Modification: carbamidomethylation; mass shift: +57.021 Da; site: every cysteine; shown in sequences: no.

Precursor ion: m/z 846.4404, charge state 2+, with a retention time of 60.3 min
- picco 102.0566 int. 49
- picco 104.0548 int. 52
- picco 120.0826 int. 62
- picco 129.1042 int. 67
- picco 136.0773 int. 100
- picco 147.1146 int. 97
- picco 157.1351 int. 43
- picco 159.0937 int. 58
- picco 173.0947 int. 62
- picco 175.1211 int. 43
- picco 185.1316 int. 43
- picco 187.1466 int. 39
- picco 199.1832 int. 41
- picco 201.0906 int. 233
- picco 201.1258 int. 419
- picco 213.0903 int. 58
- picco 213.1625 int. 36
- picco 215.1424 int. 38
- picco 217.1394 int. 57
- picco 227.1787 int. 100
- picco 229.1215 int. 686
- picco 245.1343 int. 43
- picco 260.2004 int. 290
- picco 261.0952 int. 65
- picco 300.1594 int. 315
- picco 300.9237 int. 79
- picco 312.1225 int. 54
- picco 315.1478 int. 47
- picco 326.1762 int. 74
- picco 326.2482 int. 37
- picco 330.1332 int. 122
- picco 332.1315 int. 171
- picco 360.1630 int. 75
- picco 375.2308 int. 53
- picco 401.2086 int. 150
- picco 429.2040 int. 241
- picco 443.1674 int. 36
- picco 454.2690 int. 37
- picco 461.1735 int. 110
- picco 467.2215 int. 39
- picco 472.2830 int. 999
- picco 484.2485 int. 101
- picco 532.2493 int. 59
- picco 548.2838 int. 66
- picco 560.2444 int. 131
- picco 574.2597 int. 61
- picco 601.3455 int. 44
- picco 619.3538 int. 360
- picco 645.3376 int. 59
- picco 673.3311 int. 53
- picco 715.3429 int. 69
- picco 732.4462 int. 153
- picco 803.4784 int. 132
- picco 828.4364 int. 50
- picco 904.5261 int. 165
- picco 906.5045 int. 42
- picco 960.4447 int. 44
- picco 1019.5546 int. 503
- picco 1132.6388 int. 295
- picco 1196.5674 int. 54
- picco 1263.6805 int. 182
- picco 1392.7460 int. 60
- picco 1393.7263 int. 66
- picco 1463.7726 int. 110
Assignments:
y1+	147.1146
y2+	260.2004
y3+	375.2308
y4+	472.2830
y5+	619.3538
y6+	732.4462
y7+	803.4784
y8+	904.5261
y9+	1019.5546
y10+	1132.6388
y11+	1263.6805
y13+	1463.7726
b2+	229.1215
b3+	300.1594
b4+	429.2040
b5+	560.2444
b6+	673.3311
b9+	960.4447
y1-H2O+	129.1042
y4-H2O+	454.2690
y5-H2O+	601.3455
a2+	201.1258
a4+	401.2086
a5+	532.2493
a6+	645.3376
AL-CO internal	157.1351
TA internal	173.0947
AL internal	185.1316
EA internal	201.0906
PD internal	213.0903
MI-CO internal	217.1394
MI internal	245.1343
EM internal	261.0952
EAE-H2O internal	312.1225
PDL internal	326.1762
EAE internal	330.1332
AEM internal	332.1315
MID internal	360.1630
EAEM internal	461.1735
E immonium	102.0566
M immonium	104.0548
F immonium	120.0826
Likeliest peptide: VEAEMIDTALFPDLK (0.99)
Theoretical neutral mass: 1690.8488 Da | Precursor error: +10.3 ppm | Explained intensity: 85% | Bond coverage: 13 of 14 | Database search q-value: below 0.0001

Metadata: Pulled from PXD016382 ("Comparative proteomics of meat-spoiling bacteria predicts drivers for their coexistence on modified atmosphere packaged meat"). Conditions of this sample: material: bacterial cells; medium: meat simulation medium; time: exponential growth phase. Proteolysis: trypsin. Recorded with HCD fragmentation (instrument: Q Exactive HF-X).